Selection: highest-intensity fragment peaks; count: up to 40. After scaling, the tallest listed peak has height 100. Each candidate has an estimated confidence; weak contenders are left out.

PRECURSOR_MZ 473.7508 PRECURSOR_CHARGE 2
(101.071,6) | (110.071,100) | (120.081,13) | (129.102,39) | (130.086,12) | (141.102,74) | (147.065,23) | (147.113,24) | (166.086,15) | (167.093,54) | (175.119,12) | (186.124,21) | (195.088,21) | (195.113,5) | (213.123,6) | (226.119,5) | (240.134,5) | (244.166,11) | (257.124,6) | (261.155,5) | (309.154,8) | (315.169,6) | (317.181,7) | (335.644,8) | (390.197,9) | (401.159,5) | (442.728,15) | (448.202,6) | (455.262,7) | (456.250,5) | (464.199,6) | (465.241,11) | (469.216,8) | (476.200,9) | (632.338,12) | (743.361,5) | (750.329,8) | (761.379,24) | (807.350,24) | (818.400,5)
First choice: [Carbamidomethyl]-KENKNEK (favoured); or K[Carbamidomethyl]ENKNEK (outside chance)
Positional isomers that this scan does not fully resolve.
Organism: Homo sapiens; Measured neutral mass: 945.487 Da
Ions assigned (top candidate): y1-H2O at 129.102; y6 at 761.379; y1 at 147.113; b1 at 186.124; y1-NH3 at 130.086; y5 at 632.338; precursor-NH3++ at 465.241; y3 at 390.197; b2 at 315.169; y6-H2O at 743.361

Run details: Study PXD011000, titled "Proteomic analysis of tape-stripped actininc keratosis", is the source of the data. Sample source (organism): Homo sapiens. Peptides were produced with trypsin as the protease. These are HCD spectra acquired on Q Exactive.